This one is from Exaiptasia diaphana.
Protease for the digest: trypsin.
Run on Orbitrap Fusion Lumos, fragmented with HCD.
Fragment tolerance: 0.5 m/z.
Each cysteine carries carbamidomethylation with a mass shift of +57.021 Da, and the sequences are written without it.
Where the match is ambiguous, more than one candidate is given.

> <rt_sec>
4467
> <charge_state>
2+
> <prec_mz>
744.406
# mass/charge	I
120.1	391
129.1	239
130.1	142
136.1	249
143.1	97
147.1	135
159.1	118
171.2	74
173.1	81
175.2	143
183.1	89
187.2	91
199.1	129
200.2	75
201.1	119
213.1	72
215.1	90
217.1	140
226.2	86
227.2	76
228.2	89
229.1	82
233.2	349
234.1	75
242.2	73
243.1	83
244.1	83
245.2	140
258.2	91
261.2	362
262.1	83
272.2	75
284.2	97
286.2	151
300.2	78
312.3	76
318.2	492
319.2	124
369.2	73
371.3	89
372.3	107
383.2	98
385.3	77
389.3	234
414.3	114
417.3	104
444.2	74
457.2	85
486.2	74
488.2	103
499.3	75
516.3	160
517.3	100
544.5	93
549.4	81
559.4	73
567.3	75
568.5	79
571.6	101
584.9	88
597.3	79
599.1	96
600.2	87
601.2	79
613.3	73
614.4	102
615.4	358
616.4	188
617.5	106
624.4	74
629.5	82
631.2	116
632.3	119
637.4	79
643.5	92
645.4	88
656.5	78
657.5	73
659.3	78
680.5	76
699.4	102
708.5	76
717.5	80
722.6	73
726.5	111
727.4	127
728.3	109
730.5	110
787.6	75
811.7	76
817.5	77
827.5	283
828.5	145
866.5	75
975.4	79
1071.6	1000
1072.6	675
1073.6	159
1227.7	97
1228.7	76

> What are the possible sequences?
1. FLGVPFPDVPFPR: secure, 99%

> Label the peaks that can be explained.
1071.6: y9
1072.6: y9 13C
318.2: b3
261.2: b2
615.4: y5
233.2: a2
827.5: y7
389.3: a4
616.4: y5 13C
516.3: y4
828.5: y7 13C
175.2: y1
414.3: y7 2+
730.5: y6
417.3: b4
614.4: y11 2+
1227.7: y11
643.5: b6-H2O
243.1: b2-H2O
597.3: y5-H2O
300.2: b3-H2O
1228.7: y11 13C
272.2: y2
499.3: y4-NH3
486.2: a5

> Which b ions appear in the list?
b2, b3 and b4.